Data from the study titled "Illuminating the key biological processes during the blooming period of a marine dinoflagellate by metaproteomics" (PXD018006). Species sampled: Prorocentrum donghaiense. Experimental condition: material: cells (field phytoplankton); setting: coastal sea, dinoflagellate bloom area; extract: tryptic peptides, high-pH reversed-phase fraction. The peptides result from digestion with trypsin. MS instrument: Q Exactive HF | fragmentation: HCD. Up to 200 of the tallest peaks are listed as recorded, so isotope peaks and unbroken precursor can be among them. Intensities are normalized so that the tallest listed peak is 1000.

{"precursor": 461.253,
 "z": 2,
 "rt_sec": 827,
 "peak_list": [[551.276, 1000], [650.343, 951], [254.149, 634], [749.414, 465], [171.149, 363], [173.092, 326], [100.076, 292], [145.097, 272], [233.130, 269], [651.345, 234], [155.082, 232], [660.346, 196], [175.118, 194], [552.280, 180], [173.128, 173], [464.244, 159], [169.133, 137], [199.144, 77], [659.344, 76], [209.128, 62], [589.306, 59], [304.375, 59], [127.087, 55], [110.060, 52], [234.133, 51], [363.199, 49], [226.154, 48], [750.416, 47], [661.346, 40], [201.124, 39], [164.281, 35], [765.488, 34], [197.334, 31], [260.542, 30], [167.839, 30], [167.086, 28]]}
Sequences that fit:
1. ATVVSTSTR: 0.99
Calculated mass: 920.4927 Da
Share of listed intensity explained: 77%
Source protein: Aconitase/3-isopropylmalate dehydratase large subunit alpha/beta/alpha domain-containing protein (PCOR1329_LOCUS37197, A0ABN9TAE3)
Location: 416-424
Order not fixed by the main ion series: A1-T2, S7-T8
Fragment ions: [(145.10, "a2"), (155.08, "b2-H2O"), (171.15, "int(VV-CO)"), (173.09, "b2"), (173.13, "int(TV-CO)"), (175.12, "y1"), (199.14, "int(VV)"), (201.12, "int(TV)"), (254.15, "b3-H2O"), (363.20, "y3"), (464.24, "y4"), (551.28, "y5"), (552.28, "y5 isotope"), (650.34, "y6"), (651.35, "y6 isotope"), (749.41, "y7"), (750.42, "y7 isotope")]